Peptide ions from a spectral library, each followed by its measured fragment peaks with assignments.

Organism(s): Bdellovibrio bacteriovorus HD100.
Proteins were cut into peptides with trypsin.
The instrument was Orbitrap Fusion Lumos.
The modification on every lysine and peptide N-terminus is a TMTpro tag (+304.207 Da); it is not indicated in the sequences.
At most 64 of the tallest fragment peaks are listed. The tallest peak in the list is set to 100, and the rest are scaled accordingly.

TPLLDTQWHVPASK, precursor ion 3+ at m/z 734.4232
110.071	21	H immonium
159.091	12	W immonium
209.139	4	internal HV-CO
226.817	13	?
226.833	3	?
230.113	2	internal TQ
230.170	3	?
233.180	2	?
237.134	3	internal HV
296.149	4	internal WH-CO
305.214	4	whole tag
324.145	4	internal WH
345.140	2	internal DTQ
353.723	3	y4++
362.235	2	?
365.244	4	?
378.266	2	a1+
388.285	2	?
406.261	19	b1+
422.757	4	?
423.212	3	internal WHV
439.256	2	internal PLLD
451.319	8	y1+
464.276	7	?
472.789	3	?
473.283	6	?
528.304	3	?
537.310	2	?
538.350	10	y2+
545.305	2	?
549.315	2	?
609.387	6	y3+
616.398	15	b3+
620.354	2	?
630.350	6	?
634.350	4	?
668.359	3	internal PLLDTQ
684.882	7	?
688.433	2	y4-H2O+
698.879	16	b9++
705.439	4	?
706.440	100	y4+
729.481	11	b4+
748.416	4	b10++
805.505	10	y5+
844.509	14	b5+
898.506	2	y13++
927.549	2	b6-H2O+
942.563	3	y6+
945.558	5	b6+
962.585	2	?
991.493	2	?
1022.559	2	?
1024.070	2	?
1045.618	3	a7+
1055.607	4	b7-H2O+
1073.613	30	b7+
1130.641	2	?
1215.703	2	?
1231.702	4	a8+
1259.690	17	b8+
1312.792	2	?
1313.794	2	?
1396.756	2	b9+
Est. probability: 0.99

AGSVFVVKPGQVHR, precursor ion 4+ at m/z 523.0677
110.071	67	H immonium
209.103	5	?
219.149	9	?
226.817	35	?
226.833	9	?
230.170	15	?
233.180	5	?
247.144	6	?
251.149	4	?
253.093	10	?
283.140	7	internal PGQ
301.059	10	?
305.214	52	whole tag
312.178	4	y2+
323.224	26	?
324.131	8	?
347.193	22	y6++
376.251	9	b1+
388.288	53	?
418.298	33	?
434.782	25	?
451.319	71	?
461.304	32	?
471.259	48	?
471.593	100	?
498.811	59	?
502.294	19	b3-H2O+
520.303	59	b3+
531.381	36	?
563.344	29	y7++
564.403	46	?
566.845	31	?
580.342	49	?
612.876	28	y8++
619.372	86	b4+
631.444	10	internal VVK
644.467	18	?
662.414	20	y9++
677.487	19	?
693.378	91	y6+
706.885	16	?
718.443	12	?
735.945	11	y10++
757.551	11	?
766.440	65	b5+
792.511	14	?
824.910	6	?
860.433	6	?
865.506	17	b6+
883.992	5	?
884.992	5	?
887.998	5	?
888.480	9	?
889.486	10	?
890.004	7	?
890.483	13	?
929.569	5	?
964.540	4	?
970.557	5	?
999.545	4	?
1063.611	4	?
1163.682	4	?
1252.627	4	?
1626.882	4	?
Est. probability: 0.99

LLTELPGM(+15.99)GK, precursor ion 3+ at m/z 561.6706
226.818	100	?
226.833	13	?
230.170	5	?
242.936	4	?
243.414	4	?
305.213	5	whole tag
325.213	7	?
331.730	4	?
373.230	6	y5-CH4SO++
388.286	6	?
391.303	5	?
404.282	16	?
405.228	12	y5++
418.297	18	b1+
451.320	14	y1+
452.265	4	?
477.088	5	?
508.340	12	y2+
517.365	17	?
531.379	8	b2+
552.368	5	?
648.403	6	y4-CH4SO+
649.417	11	?
650.345	13	?
664.397	6	?
671.893	27	?
689.415	5	?
714.435	22	?
728.437	14	?
735.431	10	?
743.457	7	b4-H2O+
745.462	12	?
761.472	15	b4+
809.440	5	?
850.462	11	?
874.557	5	b5+
1155.896	5	?
1373.342	4	?
1667.511	5	?
Est. probability: 0.99